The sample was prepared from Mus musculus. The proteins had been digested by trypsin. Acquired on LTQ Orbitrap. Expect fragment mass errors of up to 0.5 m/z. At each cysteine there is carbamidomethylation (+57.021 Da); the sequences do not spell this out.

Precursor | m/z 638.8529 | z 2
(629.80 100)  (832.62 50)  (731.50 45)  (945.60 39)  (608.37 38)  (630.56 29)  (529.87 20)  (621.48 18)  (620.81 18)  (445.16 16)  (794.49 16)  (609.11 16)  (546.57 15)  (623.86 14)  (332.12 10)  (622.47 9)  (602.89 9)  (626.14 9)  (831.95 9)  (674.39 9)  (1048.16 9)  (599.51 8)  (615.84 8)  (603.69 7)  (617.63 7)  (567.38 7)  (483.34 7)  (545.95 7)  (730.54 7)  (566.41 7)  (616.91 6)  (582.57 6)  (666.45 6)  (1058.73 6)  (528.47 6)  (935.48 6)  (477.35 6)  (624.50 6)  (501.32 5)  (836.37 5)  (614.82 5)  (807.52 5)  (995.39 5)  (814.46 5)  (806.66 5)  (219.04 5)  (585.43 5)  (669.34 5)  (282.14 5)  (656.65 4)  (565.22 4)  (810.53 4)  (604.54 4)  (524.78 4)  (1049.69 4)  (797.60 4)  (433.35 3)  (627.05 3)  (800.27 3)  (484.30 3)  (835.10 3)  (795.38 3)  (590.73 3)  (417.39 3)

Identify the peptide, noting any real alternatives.
1) AFIITGQTYTR(+6) | almost certain, 99%

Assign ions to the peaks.
prec-H2O²⁺ (629.80), y7 or b8 (832.62), y6 (731.50), y8 (945.60), y9²⁺ (529.87), y3 or b4 (445.16), y4 or b5 (546.57), b3 (332.12), y5 (674.39), y9 (1058.73), b6-H2O (585.43), y2 (282.14), a4 (417.39)